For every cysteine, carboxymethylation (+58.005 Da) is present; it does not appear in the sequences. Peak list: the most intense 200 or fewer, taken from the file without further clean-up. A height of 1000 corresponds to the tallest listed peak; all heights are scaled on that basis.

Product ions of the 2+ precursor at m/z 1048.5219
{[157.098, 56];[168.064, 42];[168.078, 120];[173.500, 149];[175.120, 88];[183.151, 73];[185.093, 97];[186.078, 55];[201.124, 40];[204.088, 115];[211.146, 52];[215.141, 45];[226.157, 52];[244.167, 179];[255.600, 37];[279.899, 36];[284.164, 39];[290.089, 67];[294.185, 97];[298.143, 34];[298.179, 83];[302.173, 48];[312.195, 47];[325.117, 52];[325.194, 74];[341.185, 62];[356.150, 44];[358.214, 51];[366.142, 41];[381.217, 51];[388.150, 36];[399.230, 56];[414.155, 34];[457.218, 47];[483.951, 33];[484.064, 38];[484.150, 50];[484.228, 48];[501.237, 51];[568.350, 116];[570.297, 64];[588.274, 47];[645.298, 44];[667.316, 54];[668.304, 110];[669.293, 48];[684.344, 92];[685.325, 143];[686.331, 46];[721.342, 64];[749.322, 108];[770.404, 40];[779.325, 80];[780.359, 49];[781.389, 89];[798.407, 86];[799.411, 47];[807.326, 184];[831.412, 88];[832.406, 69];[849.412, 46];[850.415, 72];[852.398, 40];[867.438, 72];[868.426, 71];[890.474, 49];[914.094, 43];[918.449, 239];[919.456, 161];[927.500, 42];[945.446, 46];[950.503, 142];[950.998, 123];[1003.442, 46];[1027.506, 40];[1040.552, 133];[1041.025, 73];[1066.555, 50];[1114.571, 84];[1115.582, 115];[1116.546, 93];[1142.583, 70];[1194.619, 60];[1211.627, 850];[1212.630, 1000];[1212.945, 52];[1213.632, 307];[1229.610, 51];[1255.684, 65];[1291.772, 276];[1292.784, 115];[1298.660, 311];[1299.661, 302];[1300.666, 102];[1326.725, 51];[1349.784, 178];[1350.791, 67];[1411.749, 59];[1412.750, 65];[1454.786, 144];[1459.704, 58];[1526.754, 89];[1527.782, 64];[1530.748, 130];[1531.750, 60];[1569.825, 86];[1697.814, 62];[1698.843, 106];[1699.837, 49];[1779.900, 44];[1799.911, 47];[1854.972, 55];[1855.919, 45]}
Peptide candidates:
1. SPITGNDLSPPVSFNLM[+31.9898]FK (90%)
Modified residues: dioxidation on M17; Calculated monoisotopic mass: 2095.0296 Da; Precursor error: -0.2 ppm; Bond coverage: 14 of 18; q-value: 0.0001; Observed mass: 2095.029 Da
Fragment matches:
  157.098 a2
  185.093 b2
  284.164 internal-PVS
  294.185 y2
  298.179 b3
  312.195 internal-PIT
  381.217 b4-H2O
  388.150 internal-TGND
  399.230 b4
  457.218 y3
  570.297 b6
  667.316 b7-H2O
  668.304 b7-NH3
  684.344 y5
  685.325 b7
  686.331 b7 iso1
  781.389 b8-NH3
  798.407 b8
  799.411 b8 iso1
  831.412 y6
  849.412 y15^2
  867.438 b9-H2O
  868.426 b9-NH3
  918.449 y7
  919.456 y7 iso1
  1114.571 y9
  1115.582 y9 iso1
  1194.619 y10-NH3
  1211.627 y10
  1212.630 y10 iso1
  1213.632 y10 iso2
  1298.660 y11
  1299.661 y11 iso1
  1300.666 y11 iso2
  1411.749 y12
  1412.750 y12 iso1
  1526.754 b15
  1697.814 y15

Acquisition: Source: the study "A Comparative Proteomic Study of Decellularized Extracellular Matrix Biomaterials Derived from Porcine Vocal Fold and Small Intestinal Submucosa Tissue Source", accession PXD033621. organism=Sus scrofa. Recorded for this sample: material: small intestinal submucosa; treatment: decellularized (commercial). Proteins were proteolysed with trypsin. Recorded on Orbitrap Fusion.